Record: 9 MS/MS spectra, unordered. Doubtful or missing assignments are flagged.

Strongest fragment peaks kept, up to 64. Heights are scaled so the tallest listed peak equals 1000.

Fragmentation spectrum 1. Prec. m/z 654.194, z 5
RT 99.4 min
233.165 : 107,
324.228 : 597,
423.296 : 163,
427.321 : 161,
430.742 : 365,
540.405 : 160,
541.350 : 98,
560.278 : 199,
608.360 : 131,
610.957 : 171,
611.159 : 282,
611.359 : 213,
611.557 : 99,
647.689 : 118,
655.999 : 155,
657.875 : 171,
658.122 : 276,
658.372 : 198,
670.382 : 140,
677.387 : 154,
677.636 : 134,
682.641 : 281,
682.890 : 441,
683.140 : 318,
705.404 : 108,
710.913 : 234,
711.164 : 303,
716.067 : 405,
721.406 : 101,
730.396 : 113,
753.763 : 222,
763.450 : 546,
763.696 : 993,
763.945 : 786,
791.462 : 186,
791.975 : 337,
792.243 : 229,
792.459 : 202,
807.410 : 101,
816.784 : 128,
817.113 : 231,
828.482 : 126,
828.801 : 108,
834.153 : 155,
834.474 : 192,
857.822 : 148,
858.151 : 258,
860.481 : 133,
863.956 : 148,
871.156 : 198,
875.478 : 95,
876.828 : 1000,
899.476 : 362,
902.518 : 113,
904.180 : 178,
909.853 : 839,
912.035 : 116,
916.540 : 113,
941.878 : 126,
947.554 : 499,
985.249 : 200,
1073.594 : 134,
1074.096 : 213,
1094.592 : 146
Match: SQPILVKEIIEPPKIRIPRHLKQ[Deamidated]TYIR
Est. probability: 25%
Lower-ranked matches: SQ[Deamidated]PILVKEIIEPPKIRIPRHLKQTYIR [20%]; SQPILVKEIIEPPKIRIPRHLKQTYIR selected as M+1 [15%]
Ions assigned for the leading candidate:
233.165 : 107 <unassigned>,
324.228 : 597 <unassigned>,
423.296 : 163 <unassigned>,
427.321 : 161 <unassigned>,
430.742 : 365 <unassigned>,
540.405 : 160 <unassigned>,
541.350 : 98 <unassigned>,
560.278 : 199 <unassigned>,
608.360 : 131 <y9++>,
610.957 : 171 <unassigned>,
611.159 : 282 <unassigned>,
611.359 : 213 <unassigned>,
611.557 : 99 <unassigned>,
647.689 : 118 <unassigned>,
655.999 : 155 <unassigned>,
657.875 : 171 <unassigned>,
658.122 : 276 <unassigned>,
658.372 : 198 <unassigned>,
670.382 : 140 <unassigned>,
677.387 : 154 <unassigned>,
677.636 : 134 <unassigned>,
682.641 : 281 <unassigned>,
682.890 : 441 <unassigned>,
683.140 : 318 <unassigned>,
705.404 : 108 <unassigned>,
710.913 : 234 <unassigned>,
711.164 : 303 <unassigned>,
716.067 : 405 <unassigned>,
721.406 : 101 <unassigned>,
730.396 : 113 <unassigned>,
753.763 : 222 <unassigned>,
763.450 : 546 <unassigned>,
763.696 : 993 <unassigned>,
763.945 : 786 <unassigned>,
791.462 : 186 <y12++>,
791.975 : 337 <unassigned>,
792.243 : 229 <unassigned>,
792.459 : 202 <unassigned>,
807.410 : 101 <unassigned>,
816.784 : 128 <unassigned>,
817.113 : 231 <unassigned>,
828.482 : 126 <unassigned>,
828.801 : 108 <unassigned>,
834.153 : 155 <unassigned>,
834.474 : 192 <unassigned>,
857.822 : 148 <unassigned>,
858.151 : 258 <unassigned>,
860.481 : 133 <unassigned>,
863.956 : 148 <unassigned>,
871.156 : 198 <unassigned>,
875.478 : 95 <unassigned>,
876.828 : 1000 <unassigned>,
899.476 : 362 <unassigned>,
902.518 : 113 <unassigned>,
904.180 : 178 <unassigned>,
909.853 : 839 <unassigned>,
912.035 : 116 <unassigned>,
916.540 : 113 <unassigned>,
941.878 : 126 <unassigned>,
947.554 : 499 <unassigned>,
985.249 : 200 <unassigned>,
1073.594 : 134 <unassigned>,
1074.096 : 213 <unassigned>,
1094.592 : 146 <unassigned>

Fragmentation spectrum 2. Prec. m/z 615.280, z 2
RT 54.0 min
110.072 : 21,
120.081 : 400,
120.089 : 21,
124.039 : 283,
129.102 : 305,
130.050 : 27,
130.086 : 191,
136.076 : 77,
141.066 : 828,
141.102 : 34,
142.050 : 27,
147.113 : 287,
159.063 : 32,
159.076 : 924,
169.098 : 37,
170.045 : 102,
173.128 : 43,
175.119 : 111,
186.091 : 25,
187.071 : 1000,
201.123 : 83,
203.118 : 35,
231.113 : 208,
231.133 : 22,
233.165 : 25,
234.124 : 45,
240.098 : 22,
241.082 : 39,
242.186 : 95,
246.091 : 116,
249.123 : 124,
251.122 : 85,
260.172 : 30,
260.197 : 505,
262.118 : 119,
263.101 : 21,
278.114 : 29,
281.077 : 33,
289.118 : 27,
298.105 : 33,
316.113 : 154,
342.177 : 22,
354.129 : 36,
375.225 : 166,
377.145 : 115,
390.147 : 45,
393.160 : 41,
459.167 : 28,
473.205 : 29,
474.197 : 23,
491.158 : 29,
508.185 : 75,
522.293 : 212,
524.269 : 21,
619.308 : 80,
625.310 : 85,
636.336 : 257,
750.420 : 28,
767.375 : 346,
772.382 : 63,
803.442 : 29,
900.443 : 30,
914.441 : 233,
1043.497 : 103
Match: GEEFMNFDLK
Est. probability: 99%
Elemental formula: C55H80N12O18S; From protein: IgG receptor FcRn large subunit p51 (FCGRT, P55899)
Ions assigned:
110.072 : 21 <unassigned>,
120.081 : 400 <immonium F>,
120.089 : 21 <unassigned>,
124.039 : 283 <unassigned>,
129.102 : 305 <y1-H2O>,
130.050 : 27 <unassigned>,
130.086 : 191 <y1-NH3>,
136.076 : 77 <unassigned>,
141.066 : 828 <unassigned>,
141.102 : 34 <unassigned>,
142.050 : 27 <unassigned>,
147.113 : 287 <y1>,
159.063 : 32 <unassigned>,
159.076 : 924 <a2>,
169.098 : 37 <unassigned>,
170.045 : 102 <unassigned>,
173.128 : 43 <unassigned>,
175.119 : 111 <unassigned>,
186.091 : 25 <unassigned>,
187.071 : 1000 <b2>,
201.123 : 83 <unassigned>,
203.118 : 35 <unassigned>,
231.113 : 208 <unassigned>,
231.133 : 22 <unassigned>,
233.165 : 25 <unassigned>,
234.124 : 45 <NF-CO internal>,
240.098 : 22 <unassigned>,
241.082 : 39 <unassigned>,
242.186 : 95 <y2-H2O>,
246.091 : 116 <MN internal>,
249.123 : 124 <unassigned>,
251.122 : 85 <unassigned>,
260.172 : 30 <unassigned>,
260.197 : 505 <y2>,
262.118 : 119 <NF internal>,
263.101 : 21 <FD internal>,
278.114 : 29 <unassigned>,
281.077 : 33 <unassigned>,
289.118 : 27 <unassigned>,
298.105 : 33 <b3-H2O>,
316.113 : 154 <b3>,
342.177 : 22 <unassigned>,
354.129 : 36 <unassigned>,
375.225 : 166 <y3>,
377.145 : 115 <NFD internal>,
390.147 : 45 <unassigned>,
393.160 : 41 <FMN internal>,
459.167 : 28 <unassigned>,
473.205 : 29 <unassigned>,
474.197 : 23 <unassigned>,
491.158 : 29 <unassigned>,
508.185 : 75 <MNFD internal>,
522.293 : 212 <y4>,
524.269 : 21 <unassigned>,
619.308 : 80 <y5-NH3>,
625.310 : 85 <unassigned>,
636.336 : 257 <y5>,
750.420 : 28 <unassigned>,
767.375 : 346 <y6>,
772.382 : 63 <unassigned>,
803.442 : 29 <unassigned>,
900.443 : 30 <unassigned>,
914.441 : 233 <y7>,
1043.497 : 103 <y8>

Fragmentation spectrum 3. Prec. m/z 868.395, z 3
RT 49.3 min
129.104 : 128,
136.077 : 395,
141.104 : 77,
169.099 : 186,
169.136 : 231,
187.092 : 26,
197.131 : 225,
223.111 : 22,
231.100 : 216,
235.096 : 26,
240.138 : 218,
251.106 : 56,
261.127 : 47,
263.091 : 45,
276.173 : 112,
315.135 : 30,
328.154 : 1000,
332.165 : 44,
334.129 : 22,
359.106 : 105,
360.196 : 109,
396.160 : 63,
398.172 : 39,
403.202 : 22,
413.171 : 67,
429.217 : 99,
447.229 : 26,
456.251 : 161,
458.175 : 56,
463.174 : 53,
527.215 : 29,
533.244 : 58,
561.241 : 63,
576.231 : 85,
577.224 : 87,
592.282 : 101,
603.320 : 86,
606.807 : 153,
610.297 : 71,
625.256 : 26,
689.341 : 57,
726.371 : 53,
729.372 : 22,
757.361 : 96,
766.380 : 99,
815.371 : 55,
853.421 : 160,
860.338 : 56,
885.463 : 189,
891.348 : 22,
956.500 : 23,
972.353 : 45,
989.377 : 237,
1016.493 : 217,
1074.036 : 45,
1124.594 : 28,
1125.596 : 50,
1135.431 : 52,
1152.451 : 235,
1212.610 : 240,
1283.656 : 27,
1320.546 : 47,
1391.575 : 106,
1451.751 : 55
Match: MMAENPDAEYPAAPVYSYFKPPD
Est. probability: 99%
Elemental formula: C119H167N25O37S2; From protein: Probable RNA-binding protein 18 (RBM18, Q96H35)
Ions assigned:
129.104 : 128 <unassigned>,
136.077 : 395 <immonium Y>,
141.104 : 77 <PA-CO internal>,
169.099 : 186 <PA internal>,
169.136 : 231 <PV-CO internal>,
187.092 : 26 <unassigned>,
197.131 : 225 <PV internal>,
223.111 : 22 <YS-CO internal>,
231.100 : 216 <y2>,
235.096 : 26 <a2>,
240.138 : 218 <PAA internal>,
251.106 : 56 <YS internal>,
261.127 : 47 <YP internal>,
263.091 : 45 <b2>,
276.173 : 112 <FK internal>,
315.135 : 30 <AEN internal>,
328.154 : 1000 <y3>,
332.165 : 44 <YPA internal>,
334.129 : 22 <b3>,
359.106 : 105 <unassigned>,
360.196 : 109 <PVY internal>,
396.160 : 63 <unassigned>,
398.172 : 39 <NPDA internal>,
403.202 : 22 <YPAA internal>,
413.171 : 67 <PDAE internal>,
429.217 : 99 <unassigned>,
447.229 : 26 <PVYS internal>,
456.251 : 161 <y4>,
458.175 : 56 <unassigned>,
463.174 : 53 <b4>,
527.215 : 29 <unassigned>,
533.244 : 58 <unassigned>,
561.241 : 63 <YSYF internal>,
576.231 : 85 <unassigned>,
577.224 : 87 <unassigned>,
592.282 : 101 <unassigned>,
603.320 : 86 <y5>,
606.807 : 153 <y10++>,
610.297 : 71 <PVYSY internal>,
625.256 : 26 <unassigned>,
689.341 : 57 <unassigned>,
726.371 : 53 <y13++>,
729.372 : 22 <unassigned>,
757.361 : 96 <y20+++>,
766.380 : 99 <y6>,
815.371 : 55 <unassigned>,
853.421 : 160 <y7>,
860.338 : 56 <b8>,
885.463 : 189 <unassigned>,
891.348 : 22 <unassigned>,
956.500 : 23 <unassigned>,
972.353 : 45 <b9-NH3>,
989.377 : 237 <b9>,
1016.493 : 217 <y8>,
1074.036 : 45 <unassigned>,
1124.594 : 28 <unassigned>,
1125.596 : 50 <unassigned>,
1135.431 : 52 <unassigned>,
1152.451 : 235 <b10>,
1212.610 : 240 <y10>,
1283.656 : 27 <y11>,
1320.546 : 47 <b12>,
1391.575 : 106 <b13>,
1451.751 : 55 <unassigned>

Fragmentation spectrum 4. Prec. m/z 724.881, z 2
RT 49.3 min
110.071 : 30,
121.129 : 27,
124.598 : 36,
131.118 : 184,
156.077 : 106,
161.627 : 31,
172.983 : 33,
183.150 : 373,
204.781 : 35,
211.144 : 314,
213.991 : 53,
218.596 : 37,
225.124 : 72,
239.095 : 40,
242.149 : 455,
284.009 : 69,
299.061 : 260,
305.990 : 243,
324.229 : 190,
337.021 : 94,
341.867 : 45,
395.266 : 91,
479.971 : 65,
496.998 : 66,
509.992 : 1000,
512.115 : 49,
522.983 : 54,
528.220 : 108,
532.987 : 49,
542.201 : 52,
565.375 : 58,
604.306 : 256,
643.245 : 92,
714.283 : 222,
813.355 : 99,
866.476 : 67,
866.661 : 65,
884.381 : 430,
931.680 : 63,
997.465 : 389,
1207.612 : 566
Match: IQPIIAVADEGWH
Est. probability: 99%
Elemental formula: C67H101N17O19; From protein: Ectonucleotide pyrophosphatase/phosphodiesterase family member 5 (ENPP5, Q9UJA9)
Ions assigned:
110.071 : 30 <immonium H>,
121.129 : 27 <unassigned>,
124.598 : 36 <unassigned>,
131.118 : 184 <unassigned>,
156.077 : 106 <y1>,
161.627 : 31 <unassigned>,
172.983 : 33 <unassigned>,
183.150 : 373 <PI-CO internal>,
204.781 : 35 <unassigned>,
211.144 : 314 <PI internal>,
213.991 : 53 <unassigned>,
218.596 : 37 <unassigned>,
225.124 : 72 <b2-NH3>,
239.095 : 40 <unassigned>,
242.149 : 455 <b2>,
284.009 : 69 <unassigned>,
299.061 : 260 <unassigned>,
305.990 : 243 <unassigned>,
324.229 : 190 <PII internal>,
337.021 : 94 <unassigned>,
341.867 : 45 <unassigned>,
395.266 : 91 <PIIA internal>,
479.971 : 65 <unassigned>,
496.998 : 66 <unassigned>,
509.992 : 1000 <unassigned>,
512.115 : 49 <unassigned>,
522.983 : 54 <unassigned>,
528.220 : 108 <y4>,
532.987 : 49 <unassigned>,
542.201 : 52 <unassigned>,
565.375 : 58 <b5>,
604.306 : 256 <y11++>,
643.245 : 92 <y5>,
714.283 : 222 <y6>,
813.355 : 99 <y7>,
866.476 : 67 <unassigned>,
866.661 : 65 <unassigned>,
884.381 : 430 <y8>,
931.680 : 63 <unassigned>,
997.465 : 389 <y9>,
1207.612 : 566 <y11>

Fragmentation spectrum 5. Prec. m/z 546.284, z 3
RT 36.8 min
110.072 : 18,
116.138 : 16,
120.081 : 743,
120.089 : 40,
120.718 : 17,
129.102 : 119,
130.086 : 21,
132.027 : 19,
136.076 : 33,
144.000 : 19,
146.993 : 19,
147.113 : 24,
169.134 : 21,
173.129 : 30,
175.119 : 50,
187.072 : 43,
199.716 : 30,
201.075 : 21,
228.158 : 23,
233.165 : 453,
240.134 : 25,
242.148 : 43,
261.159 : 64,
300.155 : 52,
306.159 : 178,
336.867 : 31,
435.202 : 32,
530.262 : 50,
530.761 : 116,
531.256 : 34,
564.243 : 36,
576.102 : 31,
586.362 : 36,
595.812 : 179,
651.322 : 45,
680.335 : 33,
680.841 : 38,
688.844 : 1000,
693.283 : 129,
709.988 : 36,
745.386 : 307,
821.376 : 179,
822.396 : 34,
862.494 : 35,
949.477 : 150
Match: FLGELQKKEEEMR
Est. probability: 99%
Elemental formula: C71H117N19O23S
Ions assigned:
110.072 : 18 <unassigned>,
116.138 : 16 <unassigned>,
120.081 : 743 <immonium F>,
120.089 : 40 <unassigned>,
120.718 : 17 <unassigned>,
129.102 : 119 <unassigned>,
130.086 : 21 <unassigned>,
132.027 : 19 <unassigned>,
136.076 : 33 <unassigned>,
144.000 : 19 <unassigned>,
146.993 : 19 <unassigned>,
147.113 : 24 <unassigned>,
169.134 : 21 <unassigned>,
173.129 : 30 <unassigned>,
175.119 : 50 <y1>,
187.072 : 43 <GE internal>,
199.716 : 30 <unassigned>,
201.075 : 21 <unassigned>,
228.158 : 23 <unassigned>,
233.165 : 453 <a2>,
240.134 : 25 <unassigned>,
242.148 : 43 <LQ internal>,
261.159 : 64 <b2>,
300.155 : 52 <LGE internal>,
306.159 : 178 <y2>,
336.867 : 31 <unassigned>,
435.202 : 32 <y3>,
530.262 : 50 <y8-H2O++>,
530.761 : 116 <y8-NH3++>,
531.256 : 34 <unassigned>,
564.243 : 36 <y4>,
576.102 : 31 <unassigned>,
586.362 : 36 <unassigned>,
595.812 : 179 <y9++>,
651.322 : 45 <y10-H2O++>,
680.335 : 33 <y11-NH3++>,
680.841 : 38 <y11-NH3++ 13C>,
688.844 : 1000 <y11++>,
693.283 : 129 <y5>,
709.988 : 36 <unassigned>,
745.386 : 307 <y12++>,
821.376 : 179 <y6>,
822.396 : 34 <unassigned>,
862.494 : 35 <unassigned>,
949.477 : 150 <y7>

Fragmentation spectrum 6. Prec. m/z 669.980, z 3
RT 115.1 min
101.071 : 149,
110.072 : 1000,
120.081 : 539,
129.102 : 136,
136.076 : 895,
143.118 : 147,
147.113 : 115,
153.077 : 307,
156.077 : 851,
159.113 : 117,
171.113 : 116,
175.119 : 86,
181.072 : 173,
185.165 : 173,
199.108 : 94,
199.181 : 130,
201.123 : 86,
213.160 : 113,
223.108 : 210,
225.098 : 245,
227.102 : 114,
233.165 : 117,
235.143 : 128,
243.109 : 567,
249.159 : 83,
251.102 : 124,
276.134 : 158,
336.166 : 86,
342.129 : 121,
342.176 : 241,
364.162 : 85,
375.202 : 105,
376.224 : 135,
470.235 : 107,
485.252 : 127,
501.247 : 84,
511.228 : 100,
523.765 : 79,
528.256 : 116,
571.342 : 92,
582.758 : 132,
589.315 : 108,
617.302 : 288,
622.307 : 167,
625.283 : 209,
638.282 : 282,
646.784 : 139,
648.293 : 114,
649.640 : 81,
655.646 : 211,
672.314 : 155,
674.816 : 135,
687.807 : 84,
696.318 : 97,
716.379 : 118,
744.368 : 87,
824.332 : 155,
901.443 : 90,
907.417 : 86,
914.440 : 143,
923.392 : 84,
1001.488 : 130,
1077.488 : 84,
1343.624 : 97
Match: [Carbamyl]-HSLFHPEDTGQVFQVSH
Est. probability: 99%
Elemental formula: C89H126N26O28; From protein: Prostate-specific antigen (KLK3, P07288)
Ions assigned:
101.071 : 149 <immonium Q>,
110.072 : 1000 <immonium H>,
120.081 : 539 <immonium F>,
129.102 : 136 <unassigned>,
136.076 : 895 <unassigned>,
143.118 : 147 <unassigned>,
147.113 : 115 <unassigned>,
153.077 : 307 <a1>,
156.077 : 851 <y1>,
159.113 : 117 <unassigned>,
171.113 : 116 <unassigned>,
175.119 : 86 <unassigned>,
181.072 : 173 <b1>,
185.165 : 173 <unassigned>,
199.108 : 94 <PE-CO internal>,
199.181 : 130 <unassigned>,
201.123 : 86 <SL internal>,
213.160 : 113 <unassigned>,
223.108 : 210 <unassigned>,
225.098 : 245 <y2-H2O>,
227.102 : 114 <PE internal>,
233.165 : 117 <unassigned>,
235.143 : 128 <unassigned>,
243.109 : 567 <y2>,
249.159 : 83 <unassigned>,
251.102 : 124 <unassigned>,
276.134 : 158 <FQ internal>,
336.166 : 86 <unassigned>,
342.129 : 121 <PED internal>,
342.176 : 241 <y3>,
364.162 : 85 <HPE internal>,
375.202 : 105 <QVF internal>,
376.224 : 135 <unassigned>,
470.235 : 107 <y4>,
485.252 : 127 <SLFH internal>,
501.247 : 84 <unassigned>,
511.228 : 100 <FHPE internal>,
523.765 : 79 <unassigned>,
528.256 : 116 <b4>,
571.342 : 92 <unassigned>,
582.758 : 132 <b10++>,
589.315 : 108 <unassigned>,
617.302 : 288 <y5>,
622.307 : 167 <unassigned>,
625.283 : 209 <unassigned>,
638.282 : 282 <unassigned>,
646.784 : 139 <b11++>,
648.293 : 114 <unassigned>,
649.640 : 81 <unassigned>,
655.646 : 211 <unassigned>,
672.314 : 155 <y12++>,
674.816 : 135 <unassigned>,
687.807 : 84 <b12-NH3++>,
696.318 : 97 <b12++>,
716.379 : 118 <y6>,
744.368 : 87 <unassigned>,
824.332 : 155 <unassigned>,
901.443 : 90 <y8>,
907.417 : 86 <unassigned>,
914.440 : 143 <y16++>,
923.392 : 84 <unassigned>,
1001.488 : 130 <unassigned>,
1077.488 : 84 <unassigned>,
1343.624 : 97 <y12>

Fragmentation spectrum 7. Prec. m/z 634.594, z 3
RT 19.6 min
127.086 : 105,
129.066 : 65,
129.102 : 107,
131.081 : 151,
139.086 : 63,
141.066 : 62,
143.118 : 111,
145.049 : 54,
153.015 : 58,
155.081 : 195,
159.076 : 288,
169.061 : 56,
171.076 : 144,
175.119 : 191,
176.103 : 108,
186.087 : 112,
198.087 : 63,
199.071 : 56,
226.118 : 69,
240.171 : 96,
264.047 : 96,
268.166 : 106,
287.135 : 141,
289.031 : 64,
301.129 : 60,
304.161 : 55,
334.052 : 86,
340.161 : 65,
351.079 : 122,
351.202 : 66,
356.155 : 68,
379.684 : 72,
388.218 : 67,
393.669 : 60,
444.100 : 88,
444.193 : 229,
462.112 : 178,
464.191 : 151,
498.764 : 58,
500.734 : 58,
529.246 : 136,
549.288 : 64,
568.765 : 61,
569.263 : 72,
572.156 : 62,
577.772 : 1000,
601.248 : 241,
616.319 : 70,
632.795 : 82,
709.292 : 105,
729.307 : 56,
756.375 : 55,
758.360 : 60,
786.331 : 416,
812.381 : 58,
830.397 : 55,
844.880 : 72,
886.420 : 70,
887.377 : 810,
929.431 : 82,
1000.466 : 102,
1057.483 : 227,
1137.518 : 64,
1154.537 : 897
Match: [Acetyl]-QC[Carbamidomethyl]EC[Carbamidomethyl]QPGITGQHC[Carbamidomethyl]ER
Est. probability: 99%
Elemental formula: C73H116N26O28S3; From protein: Laminin subunit gamma-1 (LAMC1, P11047)
Ions assigned:
127.086 : 105 <PG-CO internal>,
129.066 : 65 <unassigned>,
129.102 : 107 <unassigned>,
131.081 : 151 <TG-CO internal>,
139.086 : 63 <unassigned>,
141.066 : 62 <TG-H2O internal>,
143.118 : 111 <unassigned>,
145.049 : 54 <unassigned>,
153.015 : 58 <unassigned>,
155.081 : 195 <PG internal>,
159.076 : 288 <TG internal>,
169.061 : 56 <unassigned>,
171.076 : 144 <b1>,
175.119 : 191 <y1>,
176.103 : 108 <unassigned>,
186.087 : 112 <GQ internal>,
198.087 : 63 <unassigned>,
199.071 : 56 <unassigned>,
226.118 : 69 <QP internal>,
240.171 : 96 <unassigned>,
264.047 : 96 <unassigned>,
268.166 : 106 <PGI internal>,
287.135 : 141 <y2-NH3>,
289.031 : 64 <unassigned>,
301.129 : 60 <y4++>,
304.161 : 55 <y2>,
334.052 : 86 <unassigned>,
340.161 : 65 <unassigned>,
351.079 : 122 <unassigned>,
351.202 : 66 <unassigned>,
356.155 : 68 <y5-H2O++>,
379.684 : 72 <unassigned>,
388.218 : 67 <unassigned>,
393.669 : 60 <y6++>,
444.100 : 88 <unassigned>,
444.193 : 229 <y7++>,
462.112 : 178 <unassigned>,
464.191 : 151 <y3>,
498.764 : 58 <unassigned>,
500.734 : 58 <y8++>,
529.246 : 136 <y9++>,
549.288 : 64 <unassigned>,
568.765 : 61 <y10-H2O++>,
569.263 : 72 <y10-NH3++>,
572.156 : 62 <unassigned>,
577.772 : 1000 <y10++>,
601.248 : 241 <y4>,
616.319 : 70 <unassigned>,
632.795 : 82 <y11-H2O++>,
709.292 : 105 <unassigned>,
729.307 : 56 <y5>,
756.375 : 55 <unassigned>,
758.360 : 60 <unassigned>,
786.331 : 416 <y6>,
812.381 : 58 <unassigned>,
830.397 : 55 <unassigned>,
844.880 : 72 <unassigned>,
886.420 : 70 <unassigned>,
887.377 : 810 <y7>,
929.431 : 82 <unassigned>,
1000.466 : 102 <y8>,
1057.483 : 227 <y9>,
1137.518 : 64 <y10-NH3>,
1154.537 : 897 <y10>

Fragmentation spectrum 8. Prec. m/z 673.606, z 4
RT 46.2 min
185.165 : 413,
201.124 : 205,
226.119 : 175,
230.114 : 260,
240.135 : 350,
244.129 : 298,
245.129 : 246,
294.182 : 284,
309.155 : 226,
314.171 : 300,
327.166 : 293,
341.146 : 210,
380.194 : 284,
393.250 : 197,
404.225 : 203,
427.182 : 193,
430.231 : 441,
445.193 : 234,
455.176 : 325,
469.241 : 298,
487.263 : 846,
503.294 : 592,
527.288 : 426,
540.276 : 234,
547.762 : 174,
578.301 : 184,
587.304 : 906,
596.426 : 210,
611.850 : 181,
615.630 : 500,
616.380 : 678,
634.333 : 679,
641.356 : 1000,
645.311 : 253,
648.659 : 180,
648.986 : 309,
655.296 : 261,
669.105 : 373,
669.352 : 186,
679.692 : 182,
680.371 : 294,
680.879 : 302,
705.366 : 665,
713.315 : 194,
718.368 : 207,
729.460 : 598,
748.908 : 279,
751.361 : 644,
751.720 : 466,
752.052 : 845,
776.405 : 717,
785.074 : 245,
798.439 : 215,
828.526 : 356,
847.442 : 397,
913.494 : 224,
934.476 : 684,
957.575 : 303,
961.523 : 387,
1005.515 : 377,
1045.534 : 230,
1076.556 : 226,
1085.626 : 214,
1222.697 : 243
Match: QPLVTDDPTQVHHHQEVILVQTR selected as M+1
Est. probability: 90%
Elemental formula: C117H188N36O37; From protein: Transcriptional repressor protein YY1 (YY1, P25490)
Ions assigned:
185.165 : 413 <unassigned>,
201.124 : 205 <unassigned>,
226.119 : 175 <b2>,
230.114 : 260 <unassigned>,
240.135 : 350 <unassigned>,
244.129 : 298 <unassigned>,
245.129 : 246 <unassigned>,
294.182 : 284 <unassigned>,
309.155 : 226 <PTQ-H2O internal>,
314.171 : 300 <unassigned>,
327.166 : 293 <PTQ internal>,
341.146 : 210 <unassigned>,
380.194 : 284 <unassigned>,
393.250 : 197 <unassigned>,
404.225 : 203 <y3>,
427.182 : 193 <unassigned>,
430.231 : 441 <unassigned>,
445.193 : 234 <unassigned>,
455.176 : 325 <unassigned>,
469.241 : 298 <unassigned>,
487.263 : 846 <unassigned>,
503.294 : 592 <y4>,
527.288 : 426 <unassigned>,
540.276 : 234 <unassigned>,
547.762 : 174 <unassigned>,
578.301 : 184 <unassigned>,
587.304 : 906 <unassigned>,
596.426 : 210 <unassigned>,
611.850 : 181 <y10++>,
615.630 : 500 <unassigned>,
616.380 : 678 <y5>,
634.333 : 679 <unassigned>,
641.356 : 1000 <y16+++>,
645.311 : 253 <unassigned>,
648.659 : 180 <unassigned>,
648.986 : 309 <unassigned>,
655.296 : 261 <unassigned>,
669.105 : 373 <prec-NH3++++>,
669.352 : 186 <prec-NH3++++ 13C>,
679.692 : 182 <y17+++>,
680.371 : 294 <y11++>,
680.879 : 302 <y11++ 13C>,
705.366 : 665 <unassigned>,
713.315 : 194 <unassigned>,
718.368 : 207 <unassigned>,
729.460 : 598 <y6>,
748.908 : 279 <y12++>,
751.361 : 644 <b7-H2O>,
751.720 : 466 <y19+++>,
752.052 : 845 <y19+++ 13C>,
776.405 : 717 <unassigned>,
785.074 : 245 <unassigned>,
798.439 : 215 <y13++>,
828.526 : 356 <y7>,
847.442 : 397 <unassigned>,
913.494 : 224 <unassigned>,
934.476 : 684 <unassigned>,
957.575 : 303 <y8>,
961.523 : 387 <y16++>,
1005.515 : 377 <unassigned>,
1045.534 : 230 <unassigned>,
1076.556 : 226 <y18++>,
1085.626 : 214 <y9>,
1222.697 : 243 <y10>

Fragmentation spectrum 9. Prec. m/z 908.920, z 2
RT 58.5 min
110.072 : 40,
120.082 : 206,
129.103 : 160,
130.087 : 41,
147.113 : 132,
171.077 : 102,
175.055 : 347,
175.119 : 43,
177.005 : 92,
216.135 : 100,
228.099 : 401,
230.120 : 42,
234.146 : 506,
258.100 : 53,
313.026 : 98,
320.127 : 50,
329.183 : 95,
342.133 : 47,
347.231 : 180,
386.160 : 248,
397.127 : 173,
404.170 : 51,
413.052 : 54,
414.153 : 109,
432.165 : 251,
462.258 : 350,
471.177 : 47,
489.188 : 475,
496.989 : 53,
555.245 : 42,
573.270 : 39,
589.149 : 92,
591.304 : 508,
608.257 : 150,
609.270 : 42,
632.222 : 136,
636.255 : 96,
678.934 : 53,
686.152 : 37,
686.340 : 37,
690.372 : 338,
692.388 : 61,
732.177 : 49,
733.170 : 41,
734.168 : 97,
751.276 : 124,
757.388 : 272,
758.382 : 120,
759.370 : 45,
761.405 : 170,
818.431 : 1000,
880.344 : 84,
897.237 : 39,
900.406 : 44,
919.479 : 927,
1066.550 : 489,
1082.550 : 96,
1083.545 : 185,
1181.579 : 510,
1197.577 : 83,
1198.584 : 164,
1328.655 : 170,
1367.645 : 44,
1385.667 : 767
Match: [Acetyl]-KTC[Carbamidomethyl]GFDFTGAVEDISK
Est. probability: 80%
Lower-ranked matches: K[Acetyl]TC[Carbamidomethyl]GFDFTGAVEDISK [5%]
The fragments leave the site open.
From protein: Aspartate aminotransferase, mitochondrial (GOT2, P00505)
Ions assigned for the leading candidate:
110.072 : 40 <unassigned>,
120.082 : 206 <immonium F>,
129.103 : 160 <y1-H2O>,
130.087 : 41 <y1-NH3>,
147.113 : 132 <y1>,
171.077 : 102 <unassigned>,
175.055 : 347 <unassigned>,
175.119 : 43 <unassigned>,
177.005 : 92 <unassigned>,
216.135 : 100 <y2-H2O>,
228.099 : 401 <unassigned>,
230.120 : 42 <unassigned>,
234.146 : 506 <y2>,
258.100 : 53 <unassigned>,
313.026 : 98 <unassigned>,
320.127 : 50 <GFD internal>,
329.183 : 95 <TGAV internal>,
342.133 : 47 <unassigned>,
347.231 : 180 <y3>,
386.160 : 248 <unassigned>,
397.127 : 173 <unassigned>,
404.170 : 51 <unassigned>,
413.052 : 54 <unassigned>,
414.153 : 109 <unassigned>,
432.165 : 251 <unassigned>,
462.258 : 350 <y4>,
471.177 : 47 <unassigned>,
489.188 : 475 <unassigned>,
496.989 : 53 <unassigned>,
555.245 : 42 <b10-H2O++>,
573.270 : 39 <unassigned>,
589.149 : 92 <unassigned>,
591.304 : 508 <y5>,
608.257 : 150 <unassigned>,
609.270 : 42 <unassigned>,
632.222 : 136 <unassigned>,
636.255 : 96 <unassigned>,
678.934 : 53 <unassigned>,
686.152 : 37 <unassigned>,
686.340 : 37 <unassigned>,
690.372 : 338 <y6>,
692.388 : 61 <unassigned>,
732.177 : 49 <unassigned>,
733.170 : 41 <unassigned>,
734.168 : 97 <unassigned>,
751.276 : 124 <unassigned>,
757.388 : 272 <unassigned>,
758.382 : 120 <unassigned>,
759.370 : 45 <unassigned>,
761.405 : 170 <y7>,
818.431 : 1000 <y8>,
880.344 : 84 <unassigned>,
897.237 : 39 <unassigned>,
900.406 : 44 <unassigned>,
919.479 : 927 <y9>,
1066.550 : 489 <y10>,
1082.550 : 96 <unassigned>,
1083.545 : 185 <unassigned>,
1181.579 : 510 <y11>,
1197.577 : 83 <unassigned>,
1198.584 : 164 <unassigned>,
1328.655 : 170 <y12>,
1367.645 : 44 <y13-H2O>,
1385.667 : 767 <y13>

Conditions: Organism of origin: Homo sapiens. These are HCD spectra.